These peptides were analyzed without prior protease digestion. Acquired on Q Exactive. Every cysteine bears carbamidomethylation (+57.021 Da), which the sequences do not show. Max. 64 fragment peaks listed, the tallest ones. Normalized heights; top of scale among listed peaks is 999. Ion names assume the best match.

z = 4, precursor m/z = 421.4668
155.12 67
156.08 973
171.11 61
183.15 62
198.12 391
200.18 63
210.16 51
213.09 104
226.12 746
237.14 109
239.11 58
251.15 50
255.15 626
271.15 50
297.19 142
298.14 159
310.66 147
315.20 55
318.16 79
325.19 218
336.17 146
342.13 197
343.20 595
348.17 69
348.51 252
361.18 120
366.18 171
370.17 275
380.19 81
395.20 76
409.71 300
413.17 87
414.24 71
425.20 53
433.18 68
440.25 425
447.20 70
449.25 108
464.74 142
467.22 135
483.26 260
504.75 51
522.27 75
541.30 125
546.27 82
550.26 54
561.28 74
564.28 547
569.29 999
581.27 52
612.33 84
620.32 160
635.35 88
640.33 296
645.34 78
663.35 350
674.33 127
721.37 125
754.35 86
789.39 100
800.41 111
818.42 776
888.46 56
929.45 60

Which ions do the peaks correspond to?
y1 at 156.08 | y2 at 255.15 | y3 at 370.17 | y4 at 483.26 | y5 at 620.32 | y5++ at 310.66 | y6 at 721.37 | y6++ at 361.18 | y7 at 818.42 | y7++ at 409.71 | y9++ at 522.27 | y9+++ at 348.51 | b3 at 343.20 | b4 at 440.25 | b5 at 569.29 | b6 at 640.33 | y2-H2O at 237.14 | y7-H2O at 800.41 | y8-NH3 at 929.45 | y8-H2O++ at 464.74 | b2-H2O at 210.16 | b3-H2O at 325.19 | a2 at 200.18 | a3 at 315.20 | a5 at 541.30 | a6 at 612.33 | internal-PQ-CO at 198.12 | internal-DP at 213.09 | internal-PQ at 226.12 | internal-TH at 239.11 | internal-HI at 251.15 | internal-PEA at 298.14 | internal-PTH-H2O at 318.16 | internal-PTH at 336.17 | internal-DPE at 342.13 | internal-HID at 366.18 | internal-DPEA at 413.17 | internal-PTHI at 449.25 | internal-THID at 467.22 | internal-PQPTH at 561.28 | internal-PTHID at 564.28 | internal-PTHIDV at 663.35

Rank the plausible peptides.
KVDPEAPQPTHIDVH, probability 99%